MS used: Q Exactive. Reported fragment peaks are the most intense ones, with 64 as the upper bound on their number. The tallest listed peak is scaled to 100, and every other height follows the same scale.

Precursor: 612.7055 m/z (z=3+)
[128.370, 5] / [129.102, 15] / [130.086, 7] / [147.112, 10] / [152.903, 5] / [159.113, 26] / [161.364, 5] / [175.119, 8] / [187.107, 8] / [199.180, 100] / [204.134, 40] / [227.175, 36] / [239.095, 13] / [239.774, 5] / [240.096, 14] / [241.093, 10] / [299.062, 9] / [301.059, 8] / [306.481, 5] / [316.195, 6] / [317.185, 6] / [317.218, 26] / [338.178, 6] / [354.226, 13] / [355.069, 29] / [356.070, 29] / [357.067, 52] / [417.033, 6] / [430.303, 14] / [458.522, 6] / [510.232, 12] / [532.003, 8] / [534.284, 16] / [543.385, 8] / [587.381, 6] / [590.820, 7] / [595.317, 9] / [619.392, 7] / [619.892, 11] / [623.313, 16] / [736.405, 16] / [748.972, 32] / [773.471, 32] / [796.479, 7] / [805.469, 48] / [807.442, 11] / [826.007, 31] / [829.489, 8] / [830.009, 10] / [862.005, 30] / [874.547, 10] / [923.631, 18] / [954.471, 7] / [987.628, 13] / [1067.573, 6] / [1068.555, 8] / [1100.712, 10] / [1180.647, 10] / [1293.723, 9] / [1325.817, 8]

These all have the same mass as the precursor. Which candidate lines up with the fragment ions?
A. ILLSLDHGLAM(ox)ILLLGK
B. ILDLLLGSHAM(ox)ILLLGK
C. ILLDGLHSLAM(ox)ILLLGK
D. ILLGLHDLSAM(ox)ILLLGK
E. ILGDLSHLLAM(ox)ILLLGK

E = ILGDLSHLLAM(ox)ILLLGK.

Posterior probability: 99%
Marked peaks: y1-H2O = 129.102, y1-NH3 = 130.086, y1 = 147.112, y3^2 = 159.113, y2-NH3 = 187.107, a2 = 199.180, y2 = 204.134, b2 = 227.175, y3 = 317.218, internal-LSH = 338.178, y4 = 430.303, y5 = 543.385, y11-CH4SO^2 = 587.381, b11^2 = 590.820, y11^2 = 619.392, y11^2 iso1 = 619.892, b7 = 736.405, y15-CH4SO^2 = 773.471, y15^2 = 805.469, y16-CH4SO^2 = 830.009, y16^2 = 862.005, y8 = 874.547, y9-CH4SO = 923.631, y9 = 987.628, y10 = 1100.712, b11 = 1180.647, b12 = 1293.723